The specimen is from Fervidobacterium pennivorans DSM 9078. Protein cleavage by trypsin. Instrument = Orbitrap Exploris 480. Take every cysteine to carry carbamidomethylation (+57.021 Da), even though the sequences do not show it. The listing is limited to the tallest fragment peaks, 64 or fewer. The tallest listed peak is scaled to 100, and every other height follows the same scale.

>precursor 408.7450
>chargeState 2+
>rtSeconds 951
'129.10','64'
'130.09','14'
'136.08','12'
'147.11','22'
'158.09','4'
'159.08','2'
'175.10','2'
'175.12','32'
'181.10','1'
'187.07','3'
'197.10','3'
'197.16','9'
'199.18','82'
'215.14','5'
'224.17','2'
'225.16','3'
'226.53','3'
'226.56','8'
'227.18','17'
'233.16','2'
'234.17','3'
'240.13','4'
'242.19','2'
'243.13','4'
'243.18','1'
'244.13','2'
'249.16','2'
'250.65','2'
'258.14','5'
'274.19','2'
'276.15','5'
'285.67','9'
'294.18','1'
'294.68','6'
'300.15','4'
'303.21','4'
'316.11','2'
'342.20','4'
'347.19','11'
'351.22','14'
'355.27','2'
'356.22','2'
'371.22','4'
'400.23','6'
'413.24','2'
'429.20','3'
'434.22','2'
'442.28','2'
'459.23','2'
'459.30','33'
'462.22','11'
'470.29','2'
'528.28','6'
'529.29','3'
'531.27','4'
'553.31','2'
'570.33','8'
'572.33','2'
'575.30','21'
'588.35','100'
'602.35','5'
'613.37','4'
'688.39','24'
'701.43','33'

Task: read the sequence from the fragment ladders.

The 2+ precursor ion, m/z 408.7450, has neutral mass 815.475 Da.

y ions in order from the C-terminus, measured from water plus a proton (19.018):
y1 147.11: +128.09 = K
y2 276.15: +129.04 = E
y3 347.19: +71.04 = A
y4 462.22: +115.03 = D
y5 575.30: +113.08 = L/I
y6 688.39: +113.09 = L/I
What remains between the final y ion and the whole peptide (MH+)? 128.09 = K

Here is the b series, read from the N-terminus and starting from a proton (1.007):
b2 242.19: +241.18 = perhaps K + L/I (order unknown)
b3 355.27: +113.08 = L/I
b4 470.29: +115.02 = D
MH+ less water exceeds the last b ion by 328.18, corresponding to residues left unassigned

With a calculated mass of 815.475 Da, KLIDAEK is the matched peptide. These steps cannot tell L from I.

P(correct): 99%
Ion assignments:
ion	m/z
y1-H2O	129.10
y1-NH3	130.09
y1	147.11
b2-H2O	224.17
b2-NH3	225.16
b2	242.19
y2-H2O	258.14
y2	276.15
y3	347.19
b3	355.27
p-NH3++	400.23
y4	462.22
b4	470.29
y5	575.30
y6	688.39